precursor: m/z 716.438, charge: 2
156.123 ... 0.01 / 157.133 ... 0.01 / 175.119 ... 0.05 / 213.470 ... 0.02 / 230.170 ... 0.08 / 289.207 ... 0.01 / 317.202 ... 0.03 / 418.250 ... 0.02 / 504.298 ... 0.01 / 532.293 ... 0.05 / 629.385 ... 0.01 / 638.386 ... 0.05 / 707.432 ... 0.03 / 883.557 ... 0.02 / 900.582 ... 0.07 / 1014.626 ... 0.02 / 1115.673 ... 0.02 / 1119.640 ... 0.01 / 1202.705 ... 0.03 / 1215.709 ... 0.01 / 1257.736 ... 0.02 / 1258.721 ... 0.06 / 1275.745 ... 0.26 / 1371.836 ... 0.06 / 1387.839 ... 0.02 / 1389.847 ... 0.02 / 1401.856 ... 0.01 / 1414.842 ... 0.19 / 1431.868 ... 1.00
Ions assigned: 175.119 is y1; 230.170 is whole tag; 289.207 is a1; 317.202 is b1; 418.250 is b2; 504.298 is a3; 532.293 is b3; 629.385 is b8++; 707.432 is precursor-H2O++; 883.557 is y6-NH3; 900.582 is y6; 1014.626 is y7; 1115.673 is y8; 1431.868 is precursor
Sequence: (tmt)-STNPSLAK(tmt)R
Probability: 99%
Chemical formula: C56[13C]8H112N16[15N]2O18
Calculated mass: 1430.8611 Da
Intensity explained: 64%
Bonds covered: 4 of 8
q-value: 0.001
Protein's organism: Homo sapiens
Stretches of unproven order: P4-K8

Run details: The sample derives from Homo sapiens. The sample: material: esophageal biopsy; multiplexed: Barrett's esophagus, paired adjacent normal and non-Barrett's control biopsies. The protease here was trypsin. Tandem mass spectra were obtained on Q Exactive HF-X. The peak lists were processed by MaxQuant, which moves fragments of known charge to their 1+ m/z.